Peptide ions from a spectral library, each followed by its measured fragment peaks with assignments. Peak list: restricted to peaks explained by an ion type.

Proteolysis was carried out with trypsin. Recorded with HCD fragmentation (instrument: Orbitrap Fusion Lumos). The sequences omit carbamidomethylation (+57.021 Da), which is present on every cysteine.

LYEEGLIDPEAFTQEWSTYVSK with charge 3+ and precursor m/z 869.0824
120.0807 100 imm(F)
129.1021 27 y1-H2O
136.0756 65 imm(Y)
147.1126 32 y1
159.0914 44 imm(W)
201.1228 20 internal-ID-CO
227.1024 37 internal-PE
229.1181 20 internal-ID
230.1133 32 internal-TQ
234.1445 84 y2
249.1594 65 a2
277.1545 39 b2
298.1394 27 internal-PEA
333.2129 34 y3
342.1290 28 internal-DPE
406.1967 20 b3
413.1658 24 internal-DPEA
496.2760 29 y4
535.2393 19 b4
592.2606 17 b5
597.3234 30 y5
677.3495 22 a6
684.3546 82 y6
705.3430 70 b6
818.4256 50 b7
836.8932 34 y14++
933.4520 64 b8
999.4741 85 y8
1110.5087 16 y9-NH3
1127.5306 51 y9
1159.5396 19 b10
1160.5432 19 b10 M+1
1228.5787 52 y10
1230.5820 55 b11
1375.6470 26 y11
Match confidence: secure, 99%

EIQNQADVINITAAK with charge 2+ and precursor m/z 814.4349
101.0712 43 imm(Q)
129.1025 36 y1-H2O
147.1132 37 y1
200.1399 32 y2-H2O
201.1242 20 y2-NH3
215.1398 75 a2
218.1505 37 y2
225.1240 27 b2-H2O
243.1348 19 b2
289.1880 29 y3
353.1839 57 b3-H2O
371.1946 29 b3
390.2368 73 y4
467.2272 21 b4-H2O
595.2876 24 b5-H2O
617.3660 56 y6
684.3710 28 y13-H2O++
684.8719 29 y13-H2O++ M+1
730.4501 66 y7
829.5197 33 y8
944.5472 80 y9
1015.5856 100 y10
1143.6483 28 y11
1257.6907 44 y12
Match confidence: secure, 99%

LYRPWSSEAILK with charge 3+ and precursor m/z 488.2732
102.0553 4 imm(E)
129.1026 14 y1-H2O
130.0866 12 y1-NH3
136.0761 28 imm(Y)
147.1132 24 y1
159.0921 5 imm(W)
242.1870 4 y2-H2O
249.1605 23 a2
260.1976 27 y2
277.1559 4 b2
288.1199 5 internal-SEA
320.1728 5 internal-YR
373.2823 6 y3
402.2142 5 b6++
433.2573 8 b3
444.3196 16 y4
573.3622 9 y5
593.8345 33 y10++
603.3060 7 internal-YRPW
660.3949 18 y6
666.3613 6 y11-H2O++
675.3666 100 y11++
716.3899 8 b5
747.4270 16 y7
803.4220 5 b6
1030.5597 4 y9
1090.5341 14 b9
1203.6178 6 b10
Match confidence: secure, 99%